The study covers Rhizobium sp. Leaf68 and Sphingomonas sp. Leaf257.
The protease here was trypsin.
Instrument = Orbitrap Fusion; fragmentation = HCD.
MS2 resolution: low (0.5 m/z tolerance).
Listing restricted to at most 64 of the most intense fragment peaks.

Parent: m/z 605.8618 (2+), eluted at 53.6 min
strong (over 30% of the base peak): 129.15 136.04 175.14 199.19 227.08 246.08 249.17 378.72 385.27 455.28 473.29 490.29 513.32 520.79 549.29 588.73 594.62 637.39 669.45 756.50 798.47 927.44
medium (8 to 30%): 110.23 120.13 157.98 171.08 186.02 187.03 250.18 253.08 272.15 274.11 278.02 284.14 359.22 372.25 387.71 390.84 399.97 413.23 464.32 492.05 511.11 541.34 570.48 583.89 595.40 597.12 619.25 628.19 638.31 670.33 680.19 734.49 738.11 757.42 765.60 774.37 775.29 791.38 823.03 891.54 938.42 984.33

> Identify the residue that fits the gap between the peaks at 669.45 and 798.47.
Gap of 129.02 observed, consistent with residue mass 129.04 for glutamate (E).

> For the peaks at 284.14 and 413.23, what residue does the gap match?
The separation is 129.09, consistent with glutamate (E) at residue mass 129.04.

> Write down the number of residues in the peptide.
The peptide has 11 residues.

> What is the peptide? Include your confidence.
LGIEEGVKLPR
Match probability: 0.99

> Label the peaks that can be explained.
171.08: b2
175.14: y1
272.15: y2
284.14: b3
385.27: y3
399.97: y7^2
413.23: b4
464.32: y8^2
513.32: y4
520.79: y9^2
549.29: y10^2
597.12: parent-18^2
669.45: y6
670.33: y6 isotope
798.47: y7
927.44: y8